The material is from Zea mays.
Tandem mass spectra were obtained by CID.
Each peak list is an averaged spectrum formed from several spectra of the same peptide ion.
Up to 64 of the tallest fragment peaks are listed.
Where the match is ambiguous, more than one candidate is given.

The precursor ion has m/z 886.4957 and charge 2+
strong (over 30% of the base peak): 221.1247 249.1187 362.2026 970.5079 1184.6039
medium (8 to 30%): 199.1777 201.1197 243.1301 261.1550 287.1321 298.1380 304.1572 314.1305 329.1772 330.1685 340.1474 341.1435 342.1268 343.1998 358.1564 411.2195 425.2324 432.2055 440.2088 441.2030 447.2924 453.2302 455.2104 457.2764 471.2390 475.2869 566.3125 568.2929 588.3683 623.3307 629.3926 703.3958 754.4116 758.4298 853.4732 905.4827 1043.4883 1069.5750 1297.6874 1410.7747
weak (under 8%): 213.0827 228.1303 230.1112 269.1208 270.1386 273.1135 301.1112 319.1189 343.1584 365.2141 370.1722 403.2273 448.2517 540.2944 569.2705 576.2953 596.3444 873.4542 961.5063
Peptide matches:
1. TFILLDVPDELLVER, 99%
PTMs: none | Formula: C82H134N18O25 | Calculated mass: 1770.9768 Da | Matched intensity: 70% | Bonds covered: 11 of 14 | Protein match: Adenylate kinase, chloroplastic (ADK1, P43188) | Protein positions: 111-125 | Taxon: Zea mays | Residues whose order the peaks leave open: T1-F2, E14-R15
Identified fragments:
213.0827 internal PD
221.1247 a2
243.1301 internal EL
249.1187 b2
261.1550 internal FI
287.1321 y2-NH3
304.1572 y2
340.1474 internal DEL-H2O
342.1268 internal PDE
358.1564 internal DEL
362.2026 b3
403.2273 y3
425.2324 internal LDVP
447.2924 a4
455.2104 internal PDEL
457.2764 b4-H2O
471.2390 internal DELL
475.2869 b4
568.2929 internal PDELL
588.3683 b5
629.3926 y5
703.3958 b6
758.4298 y6
873.4542 y7
970.5079 y8
1069.5750 y9
1184.6039 y10
1297.6874 y11
1410.7747 y12